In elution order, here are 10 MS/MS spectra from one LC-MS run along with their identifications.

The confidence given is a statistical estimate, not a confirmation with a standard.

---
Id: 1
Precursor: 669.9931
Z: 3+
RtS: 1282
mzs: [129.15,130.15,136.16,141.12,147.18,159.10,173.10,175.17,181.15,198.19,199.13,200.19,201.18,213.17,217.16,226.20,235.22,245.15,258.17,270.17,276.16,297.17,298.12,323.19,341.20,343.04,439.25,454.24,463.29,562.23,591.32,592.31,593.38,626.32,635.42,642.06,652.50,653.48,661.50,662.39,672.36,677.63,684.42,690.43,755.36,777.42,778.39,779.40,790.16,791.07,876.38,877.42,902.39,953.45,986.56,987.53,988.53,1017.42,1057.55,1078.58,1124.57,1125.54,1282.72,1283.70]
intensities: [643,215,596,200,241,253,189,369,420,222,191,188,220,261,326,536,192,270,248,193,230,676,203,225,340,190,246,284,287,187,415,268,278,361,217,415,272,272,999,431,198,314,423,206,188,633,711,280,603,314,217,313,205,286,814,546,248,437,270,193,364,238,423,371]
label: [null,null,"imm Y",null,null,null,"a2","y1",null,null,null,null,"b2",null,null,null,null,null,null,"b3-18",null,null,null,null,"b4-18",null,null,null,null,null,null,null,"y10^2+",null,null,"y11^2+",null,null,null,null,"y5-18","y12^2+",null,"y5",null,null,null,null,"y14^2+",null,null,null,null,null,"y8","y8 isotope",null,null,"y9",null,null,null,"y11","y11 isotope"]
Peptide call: EASAAPQAPQAPAQSYQHR
Match confidence: 0.99
PTMs: none | Monoisotopic mass: 2006.9559 Da | Mass error: +0.8 ppm | Residues whose order the peaks leave open: E1-A2, S3-A5, P6-Q7, P12-Q14, S15-H18

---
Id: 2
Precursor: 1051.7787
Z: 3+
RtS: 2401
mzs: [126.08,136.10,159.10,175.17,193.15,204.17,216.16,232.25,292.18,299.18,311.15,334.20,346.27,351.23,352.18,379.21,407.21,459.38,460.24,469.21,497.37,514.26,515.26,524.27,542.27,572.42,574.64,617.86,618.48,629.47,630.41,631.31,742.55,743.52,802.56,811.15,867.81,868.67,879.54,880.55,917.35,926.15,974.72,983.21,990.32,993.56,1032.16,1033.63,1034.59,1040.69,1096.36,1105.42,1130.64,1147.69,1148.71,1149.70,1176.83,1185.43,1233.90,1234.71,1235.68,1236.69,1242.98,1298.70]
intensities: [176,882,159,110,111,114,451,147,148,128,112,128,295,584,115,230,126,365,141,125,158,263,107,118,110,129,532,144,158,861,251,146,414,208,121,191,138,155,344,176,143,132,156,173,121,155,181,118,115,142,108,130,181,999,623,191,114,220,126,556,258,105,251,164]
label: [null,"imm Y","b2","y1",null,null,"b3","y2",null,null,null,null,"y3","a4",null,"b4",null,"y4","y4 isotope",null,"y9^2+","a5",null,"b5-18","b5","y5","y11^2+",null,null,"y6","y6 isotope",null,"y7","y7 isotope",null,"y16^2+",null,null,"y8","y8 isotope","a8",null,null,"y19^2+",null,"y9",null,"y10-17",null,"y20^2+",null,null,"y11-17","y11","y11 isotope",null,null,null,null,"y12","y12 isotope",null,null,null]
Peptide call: TGGYYQDC(cam)EDDDNGNSQSPGNHLGIINGR
Match confidence: 0.99
PTMs: carbamidomethylation on C8 | Monoisotopic mass: 3152.3126 Da | Mass error: +0.5 ppm | Residues whose order the peaks leave open: T1-G2, Q6-E9, D11-N13, G14-Q17, P19-G20

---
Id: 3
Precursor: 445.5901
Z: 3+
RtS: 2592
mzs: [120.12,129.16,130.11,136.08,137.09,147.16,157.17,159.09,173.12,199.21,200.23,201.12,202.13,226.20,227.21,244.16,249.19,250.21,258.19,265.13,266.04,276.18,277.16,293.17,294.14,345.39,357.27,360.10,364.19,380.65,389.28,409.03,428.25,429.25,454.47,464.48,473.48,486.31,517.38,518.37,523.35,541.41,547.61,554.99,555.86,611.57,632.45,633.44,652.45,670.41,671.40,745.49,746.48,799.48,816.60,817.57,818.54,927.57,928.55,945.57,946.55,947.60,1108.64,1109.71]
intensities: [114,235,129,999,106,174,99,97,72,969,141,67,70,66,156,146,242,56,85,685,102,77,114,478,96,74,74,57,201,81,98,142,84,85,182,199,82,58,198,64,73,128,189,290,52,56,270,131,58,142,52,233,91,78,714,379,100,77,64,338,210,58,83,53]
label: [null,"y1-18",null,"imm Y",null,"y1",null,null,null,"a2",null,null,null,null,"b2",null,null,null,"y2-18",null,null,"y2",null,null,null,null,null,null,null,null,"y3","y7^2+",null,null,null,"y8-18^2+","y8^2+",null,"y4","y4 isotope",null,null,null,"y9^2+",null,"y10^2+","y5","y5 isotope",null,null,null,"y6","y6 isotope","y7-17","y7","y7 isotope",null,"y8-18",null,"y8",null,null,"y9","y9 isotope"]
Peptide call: LIYEAIDKLEK
Match confidence: 0.99
PTMs: none | Monoisotopic mass: 1333.7493 Da | Mass error: -0.6 ppm | Residues whose order the peaks leave open: none

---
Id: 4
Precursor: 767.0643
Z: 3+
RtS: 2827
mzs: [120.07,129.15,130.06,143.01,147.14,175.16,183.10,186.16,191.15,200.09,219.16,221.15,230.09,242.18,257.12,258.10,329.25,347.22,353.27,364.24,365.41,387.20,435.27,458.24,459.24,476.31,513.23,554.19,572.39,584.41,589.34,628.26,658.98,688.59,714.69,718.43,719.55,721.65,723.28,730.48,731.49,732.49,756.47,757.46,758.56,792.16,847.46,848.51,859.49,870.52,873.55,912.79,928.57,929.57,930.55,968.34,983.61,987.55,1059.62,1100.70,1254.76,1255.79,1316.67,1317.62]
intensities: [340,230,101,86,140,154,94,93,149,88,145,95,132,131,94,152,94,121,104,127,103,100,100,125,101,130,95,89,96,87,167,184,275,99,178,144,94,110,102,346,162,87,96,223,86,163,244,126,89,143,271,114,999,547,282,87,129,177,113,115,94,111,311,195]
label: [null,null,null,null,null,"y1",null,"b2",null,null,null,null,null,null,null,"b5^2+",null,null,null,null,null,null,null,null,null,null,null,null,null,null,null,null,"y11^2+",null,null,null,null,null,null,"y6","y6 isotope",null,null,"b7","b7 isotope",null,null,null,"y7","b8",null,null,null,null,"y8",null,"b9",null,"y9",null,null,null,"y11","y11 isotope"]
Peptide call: GKLSELEIIPC(cam)EAEPC(cam)GLKR
Match confidence: 0.99
PTMs: carbamidomethylation on C11 and carbamidomethylation on C16 | Monoisotopic mass: 2298.1712 Da | Mass error: -0.1 ppm | Residues whose order the peaks leave open: G1-K2, L3-E5, L6-E7, P10-C11, P15-K19

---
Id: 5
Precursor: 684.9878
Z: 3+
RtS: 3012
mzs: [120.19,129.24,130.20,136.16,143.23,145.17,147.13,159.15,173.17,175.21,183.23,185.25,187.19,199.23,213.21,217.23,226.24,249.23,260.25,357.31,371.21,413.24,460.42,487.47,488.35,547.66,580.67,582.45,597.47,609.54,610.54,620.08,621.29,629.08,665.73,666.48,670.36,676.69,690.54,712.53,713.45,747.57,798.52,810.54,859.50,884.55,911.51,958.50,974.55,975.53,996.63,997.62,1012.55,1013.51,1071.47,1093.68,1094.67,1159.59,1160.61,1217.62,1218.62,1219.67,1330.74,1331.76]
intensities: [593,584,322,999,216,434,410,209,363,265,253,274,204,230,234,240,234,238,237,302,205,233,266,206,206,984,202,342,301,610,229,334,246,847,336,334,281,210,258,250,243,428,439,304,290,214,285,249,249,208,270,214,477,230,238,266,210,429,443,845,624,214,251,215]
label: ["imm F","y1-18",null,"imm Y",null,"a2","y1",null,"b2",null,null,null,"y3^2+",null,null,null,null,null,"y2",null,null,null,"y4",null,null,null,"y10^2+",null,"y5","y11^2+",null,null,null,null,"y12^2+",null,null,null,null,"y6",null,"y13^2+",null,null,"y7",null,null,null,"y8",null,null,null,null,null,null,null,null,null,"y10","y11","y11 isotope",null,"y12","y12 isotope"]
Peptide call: ATNGDTYLGGEDFDHSLLK
Match confidence: 0.99
PTMs: none | Monoisotopic mass: 2051.9436 Da | Mass error: -1.0 ppm | Residues whose order the peaks leave open: A1-T2, N3-T6, G10-E11

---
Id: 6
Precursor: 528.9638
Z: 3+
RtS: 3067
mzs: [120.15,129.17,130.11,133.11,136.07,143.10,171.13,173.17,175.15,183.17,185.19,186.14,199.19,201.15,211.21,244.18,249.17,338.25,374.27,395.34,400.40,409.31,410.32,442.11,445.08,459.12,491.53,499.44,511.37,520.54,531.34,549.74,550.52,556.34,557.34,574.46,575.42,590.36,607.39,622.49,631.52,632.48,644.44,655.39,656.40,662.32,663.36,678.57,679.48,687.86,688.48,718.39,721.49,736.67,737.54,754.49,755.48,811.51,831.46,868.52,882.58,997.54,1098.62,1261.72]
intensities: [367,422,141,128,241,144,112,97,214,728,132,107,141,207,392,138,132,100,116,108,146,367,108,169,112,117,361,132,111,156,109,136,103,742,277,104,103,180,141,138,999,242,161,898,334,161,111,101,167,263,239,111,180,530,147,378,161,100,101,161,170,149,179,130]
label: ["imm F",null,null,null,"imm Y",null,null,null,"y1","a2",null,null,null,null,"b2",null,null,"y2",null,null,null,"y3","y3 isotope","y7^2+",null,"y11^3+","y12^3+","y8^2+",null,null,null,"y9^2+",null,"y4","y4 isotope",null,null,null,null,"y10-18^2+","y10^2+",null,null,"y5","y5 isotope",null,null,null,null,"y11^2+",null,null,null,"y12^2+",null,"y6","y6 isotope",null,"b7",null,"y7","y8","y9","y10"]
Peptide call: LPIYTDKVVFAYR
Match confidence: 0.99
PTMs: none | Monoisotopic mass: 1583.8712 Da | Mass error: -1.0 ppm | Residues whose order the peaks leave open: none

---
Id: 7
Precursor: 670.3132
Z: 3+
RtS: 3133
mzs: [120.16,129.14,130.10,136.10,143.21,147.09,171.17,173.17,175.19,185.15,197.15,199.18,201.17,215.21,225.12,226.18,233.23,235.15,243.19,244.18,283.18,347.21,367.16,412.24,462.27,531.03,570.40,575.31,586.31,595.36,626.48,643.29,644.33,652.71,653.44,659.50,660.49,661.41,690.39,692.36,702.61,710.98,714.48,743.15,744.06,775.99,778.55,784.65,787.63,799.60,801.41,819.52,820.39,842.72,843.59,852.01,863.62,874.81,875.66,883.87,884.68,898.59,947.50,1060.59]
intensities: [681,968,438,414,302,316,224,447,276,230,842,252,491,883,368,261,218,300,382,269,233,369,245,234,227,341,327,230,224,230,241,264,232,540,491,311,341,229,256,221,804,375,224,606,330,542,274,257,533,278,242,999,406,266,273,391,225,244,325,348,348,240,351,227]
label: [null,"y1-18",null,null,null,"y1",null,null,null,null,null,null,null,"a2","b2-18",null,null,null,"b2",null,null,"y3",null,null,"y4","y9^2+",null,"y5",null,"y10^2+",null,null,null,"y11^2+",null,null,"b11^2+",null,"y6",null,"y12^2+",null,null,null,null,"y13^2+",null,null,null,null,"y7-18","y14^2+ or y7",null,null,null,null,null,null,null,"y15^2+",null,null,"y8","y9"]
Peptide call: ELESM(ox)VDELKEDIDAEK
Match confidence: 0.99
PTMs: oxidation on M5 | Monoisotopic mass: 2007.9194 Da | Mass error: -0.8 ppm | Residues whose order the peaks leave open: E1-L2, E3-S4, K10-E11, A15-E16

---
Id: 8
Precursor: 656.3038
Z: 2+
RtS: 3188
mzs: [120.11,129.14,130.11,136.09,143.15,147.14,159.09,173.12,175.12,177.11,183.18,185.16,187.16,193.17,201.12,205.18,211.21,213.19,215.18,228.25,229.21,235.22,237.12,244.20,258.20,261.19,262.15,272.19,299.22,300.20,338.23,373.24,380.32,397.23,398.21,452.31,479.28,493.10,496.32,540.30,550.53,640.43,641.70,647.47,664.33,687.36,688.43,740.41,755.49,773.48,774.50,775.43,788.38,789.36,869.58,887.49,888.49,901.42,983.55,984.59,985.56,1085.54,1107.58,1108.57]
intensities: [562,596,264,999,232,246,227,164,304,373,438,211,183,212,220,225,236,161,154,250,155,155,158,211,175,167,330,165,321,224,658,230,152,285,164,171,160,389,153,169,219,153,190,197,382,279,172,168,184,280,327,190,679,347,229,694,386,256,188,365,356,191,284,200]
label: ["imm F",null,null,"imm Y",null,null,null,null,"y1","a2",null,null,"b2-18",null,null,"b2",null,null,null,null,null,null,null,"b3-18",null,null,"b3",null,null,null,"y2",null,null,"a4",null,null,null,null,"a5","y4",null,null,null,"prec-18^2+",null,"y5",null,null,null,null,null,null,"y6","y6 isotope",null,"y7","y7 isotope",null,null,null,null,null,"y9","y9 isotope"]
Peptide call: GFGYVTFSDYR
Match confidence: 0.99
PTMs: none | Monoisotopic mass: 1310.5932 Da | Mass error: -0.1 ppm | Residues whose order the peaks leave open: G1-F2, S8-D9

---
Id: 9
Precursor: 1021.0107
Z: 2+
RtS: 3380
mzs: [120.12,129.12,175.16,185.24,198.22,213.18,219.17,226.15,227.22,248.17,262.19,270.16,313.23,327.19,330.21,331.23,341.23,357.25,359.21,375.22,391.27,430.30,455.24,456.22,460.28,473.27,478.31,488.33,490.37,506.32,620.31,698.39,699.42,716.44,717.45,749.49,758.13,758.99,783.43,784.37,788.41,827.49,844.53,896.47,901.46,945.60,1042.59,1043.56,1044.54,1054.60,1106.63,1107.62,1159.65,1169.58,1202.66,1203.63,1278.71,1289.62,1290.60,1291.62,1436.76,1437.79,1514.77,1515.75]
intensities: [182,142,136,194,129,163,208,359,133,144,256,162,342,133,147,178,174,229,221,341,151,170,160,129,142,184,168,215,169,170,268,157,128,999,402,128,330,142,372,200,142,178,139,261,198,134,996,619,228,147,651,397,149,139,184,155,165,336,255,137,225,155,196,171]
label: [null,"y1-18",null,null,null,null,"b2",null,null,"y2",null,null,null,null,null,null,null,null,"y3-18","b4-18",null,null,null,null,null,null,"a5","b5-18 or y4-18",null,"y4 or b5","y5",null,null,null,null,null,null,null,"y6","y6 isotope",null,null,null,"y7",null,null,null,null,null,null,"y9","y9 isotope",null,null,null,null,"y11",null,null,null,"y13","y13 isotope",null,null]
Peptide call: FASSIVGTGDPILYNEETK
Match confidence: 0.99
PTMs: none | Monoisotopic mass: 2040.0052 Da | Mass error: +0.8 ppm | Residues whose order the peaks leave open: F1-A2, S3-V6, G7-T8, G9-D10, P11-I12, N15-E17, T18-K19

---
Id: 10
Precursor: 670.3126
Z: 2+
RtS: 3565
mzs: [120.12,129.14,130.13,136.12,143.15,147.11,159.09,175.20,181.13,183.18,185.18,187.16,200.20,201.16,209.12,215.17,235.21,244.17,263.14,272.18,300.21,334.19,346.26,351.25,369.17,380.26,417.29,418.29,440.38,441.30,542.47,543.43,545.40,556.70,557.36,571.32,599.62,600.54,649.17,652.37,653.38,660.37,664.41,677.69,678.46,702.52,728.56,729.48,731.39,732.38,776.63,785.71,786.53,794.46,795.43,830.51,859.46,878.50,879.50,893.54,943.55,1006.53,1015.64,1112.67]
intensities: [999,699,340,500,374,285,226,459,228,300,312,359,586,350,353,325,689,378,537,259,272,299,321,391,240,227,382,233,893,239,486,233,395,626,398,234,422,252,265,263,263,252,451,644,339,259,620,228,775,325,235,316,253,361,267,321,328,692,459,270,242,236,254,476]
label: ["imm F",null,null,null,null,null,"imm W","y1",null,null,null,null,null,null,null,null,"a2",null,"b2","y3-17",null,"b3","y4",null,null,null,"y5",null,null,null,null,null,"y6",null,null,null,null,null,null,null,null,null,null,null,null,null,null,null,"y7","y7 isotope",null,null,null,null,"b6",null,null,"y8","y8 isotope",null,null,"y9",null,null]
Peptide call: DFAQFWQAGGGR
Match confidence: 0.99
PTMs: none | Monoisotopic mass: 1338.6105 Da | Mass error: +0.1 ppm | Residues whose order the peaks leave open: D1-F2

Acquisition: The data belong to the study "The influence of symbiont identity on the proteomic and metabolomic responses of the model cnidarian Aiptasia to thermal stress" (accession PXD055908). Organism(s): Exaiptasia diaphana. The sample: material: host tissue fraction (symbionts removed). The peptides result from digestion with trypsin. The instrument was Orbitrap Fusion Lumos, and the fragmentation method was HCD. Fragment masses are of low resolution, good to about 0.5 m/z.